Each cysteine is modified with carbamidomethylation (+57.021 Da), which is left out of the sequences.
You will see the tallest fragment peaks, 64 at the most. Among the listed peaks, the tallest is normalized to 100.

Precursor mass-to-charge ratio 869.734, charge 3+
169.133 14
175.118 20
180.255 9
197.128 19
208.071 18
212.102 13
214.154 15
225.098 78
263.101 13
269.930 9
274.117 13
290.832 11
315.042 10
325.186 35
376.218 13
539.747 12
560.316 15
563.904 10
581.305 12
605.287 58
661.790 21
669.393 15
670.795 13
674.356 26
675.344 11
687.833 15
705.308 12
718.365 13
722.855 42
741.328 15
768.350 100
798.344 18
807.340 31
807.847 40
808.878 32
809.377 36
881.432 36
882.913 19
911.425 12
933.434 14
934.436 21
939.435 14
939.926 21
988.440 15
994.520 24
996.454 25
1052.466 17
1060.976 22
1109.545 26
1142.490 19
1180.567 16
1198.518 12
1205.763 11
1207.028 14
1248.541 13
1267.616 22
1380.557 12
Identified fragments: 225.098: b2; 263.101: int FD; 376.218: y3; 539.747: b10²⁺; 581.305: b5; 605.287: y6; 661.790: b12-H2O²⁺; 670.795: b12²⁺; 705.308: b13-H2O²⁺; 718.365: b6; 768.350: y7; 798.344: b15-H2O²⁺; 807.340: b15²⁺; 807.847: b15²⁺+i; 808.878: y15²⁺; 809.377: y15²⁺+i; 881.432: y8; 911.425: b17-H2O²⁺; 934.436: b8; 994.520: y9; 1109.545: y10; 1180.567: y11; 1267.616: y12
Rank 1: SHKLDHSEGSFDSADLIYGGDTQK
Chance of being right: 99%
Calculated mass: 2606.1885 Da
Explained intensity: 54%
Bond coverage: 14 of 23
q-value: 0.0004
Measured neutral mass: 2606.180 Da
Stretches of unproven order: S1-H2, K3-D5, S7-E8, F11-D12, G19-D21, T22-K24

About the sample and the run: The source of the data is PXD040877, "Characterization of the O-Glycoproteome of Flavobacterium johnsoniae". organism=Flavobacterium johnsoniae UW101. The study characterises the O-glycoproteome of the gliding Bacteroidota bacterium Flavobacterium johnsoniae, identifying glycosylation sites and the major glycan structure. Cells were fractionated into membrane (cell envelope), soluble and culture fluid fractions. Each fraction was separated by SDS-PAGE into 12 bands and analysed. Experimental condition: strain: UW101; extract: SDS-PAGE gel bands, trypsin digest. Proteolysis: trypsin. Source instrument: Orbitrap Fusion Lumos.